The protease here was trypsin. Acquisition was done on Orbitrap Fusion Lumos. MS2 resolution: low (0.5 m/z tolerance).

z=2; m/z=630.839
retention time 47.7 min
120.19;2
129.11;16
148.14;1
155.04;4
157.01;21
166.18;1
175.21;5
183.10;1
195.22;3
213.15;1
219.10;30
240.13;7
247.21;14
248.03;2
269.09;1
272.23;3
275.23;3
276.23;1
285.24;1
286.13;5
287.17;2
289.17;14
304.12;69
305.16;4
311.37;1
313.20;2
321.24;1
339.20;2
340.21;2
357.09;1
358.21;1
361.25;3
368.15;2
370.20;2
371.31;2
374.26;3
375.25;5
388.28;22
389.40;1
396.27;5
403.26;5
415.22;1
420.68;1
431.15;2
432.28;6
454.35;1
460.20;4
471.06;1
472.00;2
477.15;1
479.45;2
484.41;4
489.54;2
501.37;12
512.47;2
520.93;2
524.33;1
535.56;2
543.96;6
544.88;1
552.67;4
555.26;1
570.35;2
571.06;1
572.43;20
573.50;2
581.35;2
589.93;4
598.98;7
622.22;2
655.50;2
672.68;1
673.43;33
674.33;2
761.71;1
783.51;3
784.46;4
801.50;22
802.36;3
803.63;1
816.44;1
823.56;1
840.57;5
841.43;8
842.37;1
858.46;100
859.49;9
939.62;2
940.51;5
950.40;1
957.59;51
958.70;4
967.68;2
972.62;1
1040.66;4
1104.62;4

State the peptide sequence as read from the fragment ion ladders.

For precursor m/z 630.839 and charge 2+: neutral mass 1259.663 Da.

y-ion ladder, read starting at the C-terminus, from H2O plus a proton (19.018):
y1 175.21: +156.19 = R
y2 289.17: +113.96 = N
y3 388.28: +99.11 = V
y4 501.37: +113.09 = L/I
y5 572.43: +71.06 = A
y6 673.43: +101.00 = T
y7 801.50: +128.07 = K/Q
y8 858.46: +56.96 = G
y9 957.59: +99.13 = V
y10 1104.62: +147.03 = a mass that would fit F, or M(+15.99)
Subtract the last y ion from the whole peptide (MH+): 156.05 = perhaps R, or G + V (order unknown)

b fragments, read from the N-terminus, starting with one proton (1.007):
b? 157.01: +156.00 = perhaps R, or G + V (order unknown)
b? 304.12: +147.11 = a mass that would fit F, or M(+15.99)
b? 403.26: +99.14 = V
b? 460.20: +56.94 = G

So far the sequence reads (156.00 Da)(147.11 Da)VG(K/Q)TALVNR, with masses in place of the unread parts. Any L could be I.

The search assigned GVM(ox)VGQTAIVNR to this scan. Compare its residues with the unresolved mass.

156.00 = GV (calculated 156.090)
147.11 = M(ox) (calculated 147.035)
The peptide's calculated mass is 1259.666 Da.

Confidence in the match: secure, 99%
Marked peaks:
858.46	y(8)
304.12	b(3)
957.59	y(9)
673.43	y(6)
388.28	y(3)
801.50	y(7)
157.01	b(2)
572.43	y(5)
129.11	a(2)
289.17	y(2)
501.37	y(4)
859.49	y(8) M+1
841.43	y(8)-17
432.28	a(5)
403.26	b(4)
286.13	b(3)-18
940.51	y(9)-17
840.57	y(8)-18
375.25	a(4)
175.21	y(1)
460.20	b(5)
484.41	y(4)-17
958.70	y(9) M+1
1104.62	y(10)
784.46	y(7)-17
802.36	y(7) M+1
272.23	y(2)-17
783.51	y(7)-18
674.33	y(6) M+1
570.35	b(6)-18
573.50	y(5) M+1
389.40	y(3) M+1
842.37	y(8)-17 M+1